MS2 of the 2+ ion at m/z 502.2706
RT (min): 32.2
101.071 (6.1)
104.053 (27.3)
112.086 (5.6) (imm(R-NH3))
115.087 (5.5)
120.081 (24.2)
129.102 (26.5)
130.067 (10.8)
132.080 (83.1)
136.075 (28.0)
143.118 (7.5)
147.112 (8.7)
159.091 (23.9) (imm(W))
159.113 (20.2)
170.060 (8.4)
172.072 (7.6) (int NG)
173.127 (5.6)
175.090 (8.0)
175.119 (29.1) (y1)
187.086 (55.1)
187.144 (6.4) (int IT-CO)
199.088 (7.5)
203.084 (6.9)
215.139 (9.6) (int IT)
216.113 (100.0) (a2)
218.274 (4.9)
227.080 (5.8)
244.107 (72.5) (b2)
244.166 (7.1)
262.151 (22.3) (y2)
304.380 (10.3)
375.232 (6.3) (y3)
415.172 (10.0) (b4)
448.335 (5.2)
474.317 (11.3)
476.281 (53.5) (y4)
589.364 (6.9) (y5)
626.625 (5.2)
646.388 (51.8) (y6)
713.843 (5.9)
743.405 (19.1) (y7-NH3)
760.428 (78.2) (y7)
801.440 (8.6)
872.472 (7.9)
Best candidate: GWNGITISR
Probability: 0.99
Modifications: none; Theoretical neutral mass: 1002.5247 Da; Error: +2.0 ppm; Share of listed intensity explained: 55%; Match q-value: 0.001

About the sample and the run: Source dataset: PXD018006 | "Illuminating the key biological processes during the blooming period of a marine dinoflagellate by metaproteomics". Sample organism: Prorocentrum donghaiense. Experimental condition: material: cells (field phytoplankton); setting: coastal sea, dinoflagellate bloom area; extract: tryptic peptides, high-pH reversed-phase fraction. Cleaved with trypsin. MS2 spectra: HCD, acquired on Q Exactive HF.